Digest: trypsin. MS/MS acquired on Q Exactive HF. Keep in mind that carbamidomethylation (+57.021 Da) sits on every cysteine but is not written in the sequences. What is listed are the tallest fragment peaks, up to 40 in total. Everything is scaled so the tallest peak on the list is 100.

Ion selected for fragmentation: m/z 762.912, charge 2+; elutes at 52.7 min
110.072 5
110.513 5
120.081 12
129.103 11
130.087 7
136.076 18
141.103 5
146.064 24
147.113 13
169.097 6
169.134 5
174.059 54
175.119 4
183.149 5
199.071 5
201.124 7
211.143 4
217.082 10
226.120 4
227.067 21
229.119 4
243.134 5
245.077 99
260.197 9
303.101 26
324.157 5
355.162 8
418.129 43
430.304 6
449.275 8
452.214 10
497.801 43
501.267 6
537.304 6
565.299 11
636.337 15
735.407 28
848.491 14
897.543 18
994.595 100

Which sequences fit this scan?
(ac)-MEDLPPEQIAVLK
Certainty: 99%

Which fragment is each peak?
129.103 y1-H2O+, 130.087 y1-NH3+, 146.064 a1+, 147.113 y1+, 174.059 b1+, 183.149 int(LP-CO), 201.124 int(DL-CO), 211.143 int(LP), 217.082 int(ED-CO), 227.067 int(ED-H2O), 229.119 int(DL), 245.077 int(ED), 260.197 y2+, 303.101 b2+, 324.157 int(PPE), 355.162 int(PEQ), 418.129 b3+, 430.304 y4+, 449.275 y8++, 452.214 int(PPEQ), 497.801 y9++, 565.299 int(PPEQI), 636.337 int(PPEQIA), 897.543 y8+, 994.595 y9+

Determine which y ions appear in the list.
y1, y2, y4, y8 and y9.

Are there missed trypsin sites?
Zero.

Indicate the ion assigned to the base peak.
For m/z 994.595, the assignment is y9+: the last 9 residues (PPEQIAVLK), charge 1+.